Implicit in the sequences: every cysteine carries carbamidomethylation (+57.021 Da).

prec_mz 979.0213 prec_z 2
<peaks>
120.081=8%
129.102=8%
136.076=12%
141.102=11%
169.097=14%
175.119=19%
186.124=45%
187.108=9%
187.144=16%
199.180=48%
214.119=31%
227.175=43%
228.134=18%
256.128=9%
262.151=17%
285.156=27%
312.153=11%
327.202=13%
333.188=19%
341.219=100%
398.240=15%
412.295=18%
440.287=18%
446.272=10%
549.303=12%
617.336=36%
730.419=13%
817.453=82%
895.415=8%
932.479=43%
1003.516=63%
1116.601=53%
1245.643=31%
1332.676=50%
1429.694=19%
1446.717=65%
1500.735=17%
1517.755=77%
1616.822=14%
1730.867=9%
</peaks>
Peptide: LINVANSELADSLGNLASR
Match confidence: confident, 99%
Alternatives: n/a
Calculated mass: 1956.0276 Da
Backbone bonds with an ion: 16 of 18
Precursor neutral mass: 1956.028 Da
Interpreted peaks: 175.119 [y1] | 186.124 [NV-CO internal] | 199.180 [a2] | 214.119 [NV internal] | 227.175 [b2] | 228.134 [IN internal] | 262.151 [y2] | 285.156 [NVA internal] | 327.202 [INV internal] | 333.188 [y3] | 341.219 [b3] | 398.240 [INVA internal] | 412.295 [a4] | 440.287 [b4] | 446.272 [y4] | 617.336 [y6] | 730.419 [y7] | 817.453 [y8] | 932.479 [y9] | 1003.516 [y10] | 1116.601 [y11] | 1245.643 [y12] | 1332.676 [y13] | 1429.694 [y14-NH3] | 1446.717 [y14] | 1500.735 [y15-NH3] | 1517.755 [y15] | 1616.822 [y16] | 1730.867 [y17]

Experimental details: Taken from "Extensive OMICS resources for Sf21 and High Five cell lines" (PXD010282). Species in the dataset: Spodoptera frugiperda and Trichoplusia ni. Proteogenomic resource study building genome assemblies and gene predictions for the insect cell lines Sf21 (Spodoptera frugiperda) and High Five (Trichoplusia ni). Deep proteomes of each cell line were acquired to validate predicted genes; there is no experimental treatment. Conditions of this sample: strain: Sf21; material: cells; extract: tryptic peptides, high pH reversed-phase prefractionated; method: MaxQuant Andromeda peak list, HCD FTMS. Enzyme: trypsin. Peaks come from MaxQuant's processed lists, in which most multiply charged fragments are given as 1+.